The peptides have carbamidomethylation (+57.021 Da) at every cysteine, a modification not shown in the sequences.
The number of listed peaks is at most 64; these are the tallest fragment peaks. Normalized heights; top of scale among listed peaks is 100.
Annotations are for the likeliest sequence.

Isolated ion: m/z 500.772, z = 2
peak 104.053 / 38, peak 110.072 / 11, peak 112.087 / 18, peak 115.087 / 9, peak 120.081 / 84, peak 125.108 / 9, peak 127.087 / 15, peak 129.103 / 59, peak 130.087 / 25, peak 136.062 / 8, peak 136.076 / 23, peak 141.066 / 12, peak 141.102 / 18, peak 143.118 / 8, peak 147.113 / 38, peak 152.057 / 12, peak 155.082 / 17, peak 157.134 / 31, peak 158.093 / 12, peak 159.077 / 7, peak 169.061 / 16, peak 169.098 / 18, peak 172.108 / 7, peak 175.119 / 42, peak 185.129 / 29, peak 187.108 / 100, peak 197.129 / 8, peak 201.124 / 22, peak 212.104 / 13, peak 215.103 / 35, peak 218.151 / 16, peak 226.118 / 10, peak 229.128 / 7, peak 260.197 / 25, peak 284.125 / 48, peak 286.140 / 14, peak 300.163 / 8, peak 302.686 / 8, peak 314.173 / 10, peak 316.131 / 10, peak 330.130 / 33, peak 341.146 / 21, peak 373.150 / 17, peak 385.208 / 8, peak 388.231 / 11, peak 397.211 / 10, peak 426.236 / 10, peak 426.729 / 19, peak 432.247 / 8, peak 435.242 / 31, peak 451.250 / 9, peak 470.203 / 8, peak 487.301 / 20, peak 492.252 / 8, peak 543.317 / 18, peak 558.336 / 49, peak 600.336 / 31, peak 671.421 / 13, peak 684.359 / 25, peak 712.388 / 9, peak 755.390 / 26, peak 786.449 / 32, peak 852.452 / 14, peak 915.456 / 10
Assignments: 175.119 (y1+ +R); 388.231 (y4+ +AAA); 487.301 (y5+ +V); 558.336 (y6+ +A); 671.421 (y7+ +I); 786.449 (y8+ +D); 215.103 (b2+ +DV); 330.130 (b3+ +D); 684.359 (b7+); 755.390 (b8+ +A); 158.093 (y1-NH3+); 229.128 (y2-NH3+); 187.108 (a2+); 112.087 (R-NH3 immonium)
First choice: DVDIAVAAAR (probable, 90%)
Mods: none
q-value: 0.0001
From protein: Aldehyde dehydrogenase (NCU03415, Q1K5E9)
Location: 59-68
Measured neutral mass: 999.529 Da
Order not shown by the fragments: D1-V2

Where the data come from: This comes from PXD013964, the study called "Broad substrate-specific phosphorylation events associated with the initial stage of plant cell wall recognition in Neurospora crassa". Species sampled: Neurospora crassa. Digestion was done with trypsin. Instrument for these spectra: Q Exactive.